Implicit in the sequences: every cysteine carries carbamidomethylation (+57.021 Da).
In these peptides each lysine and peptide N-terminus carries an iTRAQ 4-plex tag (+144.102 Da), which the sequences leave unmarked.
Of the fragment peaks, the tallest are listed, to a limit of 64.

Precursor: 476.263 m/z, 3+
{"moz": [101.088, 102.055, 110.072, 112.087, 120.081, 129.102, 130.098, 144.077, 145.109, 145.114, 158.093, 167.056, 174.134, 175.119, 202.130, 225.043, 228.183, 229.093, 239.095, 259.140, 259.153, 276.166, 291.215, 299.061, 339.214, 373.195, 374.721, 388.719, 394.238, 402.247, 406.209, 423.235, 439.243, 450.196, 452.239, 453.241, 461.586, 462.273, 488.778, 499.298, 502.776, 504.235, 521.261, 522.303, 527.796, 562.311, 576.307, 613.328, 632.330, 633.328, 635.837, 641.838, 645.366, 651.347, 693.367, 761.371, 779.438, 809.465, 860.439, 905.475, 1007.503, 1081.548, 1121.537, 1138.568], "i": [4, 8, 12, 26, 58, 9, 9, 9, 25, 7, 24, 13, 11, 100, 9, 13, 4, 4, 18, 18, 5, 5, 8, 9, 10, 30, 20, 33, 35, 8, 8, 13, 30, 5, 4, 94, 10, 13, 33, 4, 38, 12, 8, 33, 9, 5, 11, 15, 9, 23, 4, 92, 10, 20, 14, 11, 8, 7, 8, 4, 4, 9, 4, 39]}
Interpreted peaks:
  175.119 y1 +R
  276.166 y2 +T
  423.235 y3 +F
  522.303 y4 +V
  651.347 y5 +E
  462.273 y6 2+ +K
  527.796 y7 2+ +M
  613.328 y9 2+ +GN
  202.130 b1 +G
  259.153 b2 +G
  373.195 b3 +N
  504.235 b4 +M
  388.719 b5 2+ +K
  905.475 b6 +E
  453.241 b6 2+
  502.776 b7 2+ +V
  576.307 b8 2+ +F
  158.093 y1-NH3
  259.140 y2-NH3
  406.209 y3-NH3
  633.328 y5-H2O
  174.134 a1
  402.247 internal KE
  102.055 E immonium
  112.087 R-NH3 immonium
  120.081 F immonium
  145.109 intact tag
Assignment: GGNMKEVFTR
Certainty: very strong
Runners-up: n/a

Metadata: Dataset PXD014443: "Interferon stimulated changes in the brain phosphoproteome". The sample is from Mus musculus. Experimental condition: material: primary astrocytes; extract: singly phosphorylated peptides; fraction: 2. Proteins were digested with trypsin. Instrument | Q Exactive.